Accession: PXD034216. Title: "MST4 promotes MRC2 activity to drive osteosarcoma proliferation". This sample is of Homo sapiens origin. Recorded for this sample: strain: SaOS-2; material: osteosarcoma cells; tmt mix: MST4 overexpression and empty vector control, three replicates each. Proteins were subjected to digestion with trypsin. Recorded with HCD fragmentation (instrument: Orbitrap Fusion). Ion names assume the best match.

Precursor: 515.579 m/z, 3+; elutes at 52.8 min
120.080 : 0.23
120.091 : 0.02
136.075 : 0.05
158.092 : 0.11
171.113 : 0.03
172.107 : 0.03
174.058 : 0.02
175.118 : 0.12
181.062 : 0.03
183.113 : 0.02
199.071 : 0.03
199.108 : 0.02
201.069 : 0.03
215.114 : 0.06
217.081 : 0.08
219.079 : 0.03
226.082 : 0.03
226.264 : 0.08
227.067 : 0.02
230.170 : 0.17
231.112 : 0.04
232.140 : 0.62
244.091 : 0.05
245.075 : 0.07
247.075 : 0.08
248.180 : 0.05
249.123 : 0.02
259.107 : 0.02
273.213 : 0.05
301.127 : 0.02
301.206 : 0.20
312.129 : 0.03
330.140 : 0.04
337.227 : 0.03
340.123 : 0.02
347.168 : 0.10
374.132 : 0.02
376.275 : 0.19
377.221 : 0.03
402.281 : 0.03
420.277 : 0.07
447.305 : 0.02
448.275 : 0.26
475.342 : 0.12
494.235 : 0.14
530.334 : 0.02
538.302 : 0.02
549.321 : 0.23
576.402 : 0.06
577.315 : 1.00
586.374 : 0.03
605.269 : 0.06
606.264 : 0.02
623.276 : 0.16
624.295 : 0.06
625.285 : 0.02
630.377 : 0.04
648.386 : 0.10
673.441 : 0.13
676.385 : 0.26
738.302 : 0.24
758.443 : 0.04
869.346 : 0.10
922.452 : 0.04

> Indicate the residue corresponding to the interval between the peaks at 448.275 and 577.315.
The step is 129.040; glutamate (E) has residue mass 129.043 and matches it.

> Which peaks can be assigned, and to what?
y1 +R = 175.12, y2 +G = 232.14, y3 +D = 347.17, y4 +F = 494.24, y5 +E = 623.28, y6 +D = 738.30, y7 +M = 869.35, b1 +(tmt)-A = 301.21, b2 +F = 448.28, b3 +E = 577.32, b4 +V = 676.39, b6 +MD = 922.45, y1-NH3 = 158.09, y2-NH3 = 215.11, y3-NH3 = 330.14, y5-H2O = 605.27, a1 = 273.21, a2 = 420.28, a3 = 549.32, a4 = 648.39, int. DE-CO = 217.08, int. MD-CO = 219.08, int. DE-H2O = 227.07, int. DE = 245.08, int. MD = 247.08, immonium F = 120.08, cleaved tag = 230.17

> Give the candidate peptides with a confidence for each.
{"(tmt)-AFEVMDEFDGR": 0.99}

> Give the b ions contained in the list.
b1, b2, b3, b4 and b6.

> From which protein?
Tight junction protein 2 (TJP2, Q9UDY2), residues 139 to 149.

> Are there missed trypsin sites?
Zero.

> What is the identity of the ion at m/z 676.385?
Assignment for m/z 676.385: b4, i.e. the first 4 residues (AFEV), charge 1+.